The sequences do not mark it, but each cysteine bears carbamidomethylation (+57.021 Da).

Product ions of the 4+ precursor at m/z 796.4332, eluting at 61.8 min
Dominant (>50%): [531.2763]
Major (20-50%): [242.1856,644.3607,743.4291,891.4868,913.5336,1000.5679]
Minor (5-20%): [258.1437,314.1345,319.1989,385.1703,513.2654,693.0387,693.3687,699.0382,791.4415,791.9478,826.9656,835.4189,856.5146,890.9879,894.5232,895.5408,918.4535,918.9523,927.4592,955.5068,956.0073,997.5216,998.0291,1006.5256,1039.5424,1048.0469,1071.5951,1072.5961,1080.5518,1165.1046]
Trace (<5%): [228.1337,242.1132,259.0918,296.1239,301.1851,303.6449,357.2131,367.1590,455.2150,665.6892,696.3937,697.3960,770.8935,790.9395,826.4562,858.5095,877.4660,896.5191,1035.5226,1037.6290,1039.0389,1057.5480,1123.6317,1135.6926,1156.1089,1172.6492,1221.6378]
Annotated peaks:
319.1989	y_3
531.2763	y_5
644.3607	y_6
743.4291	y_7
856.5146	y_8
913.5336	y_9
1000.5679	y_10
1071.5951	y_11
1172.6492	y_12
242.1856	b_2
696.3937	b_6
1135.6926	b_10
790.9395	b_14^2+
826.4562	b_15^2+
890.9879	b_16^2+
955.5068	b_17^2+
301.1851	y_3-H2O
513.2654	y_5-H2O
693.3687	y_14-NH3^2+
997.5216	b_18-NH3^2+
1048.0469	b_19-NH3^2+
228.1337	int(VQ)
258.1437	int(SGL)
259.0918	int(EE)
296.1239	int(PDT-H2O)
314.1345	int(PDT)
357.2131	int(DKI)
385.1703	int(PDTA)
455.2150	int(PLED)
791.4415	b_14^2+ M+1
791.9478	b_14^2+ M+2
891.4868	b_16^2+ M+1
998.0291	b_18-NH3^2+ M+1
1072.5961	y_11 M+1
Rank 1: IKPLEDKIVVQTSEAEETTASGLVIPDTAK
P(correct): 99%
Formula: C139H236N34O50
Precursor mass error: +2.1 ppm
Intensity explained: 73%
Bonds covered: 16 of 29
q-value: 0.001
Taxon: Amycolatopsis mediterranei
Specificity: one end was not made by the enzyme

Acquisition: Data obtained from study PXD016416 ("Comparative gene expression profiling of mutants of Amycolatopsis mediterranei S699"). The sample under study is from Amycolatopsis mediterranei S699. Experimental condition: material: cells. Protease: trypsin. Data acquired on Q Exactive.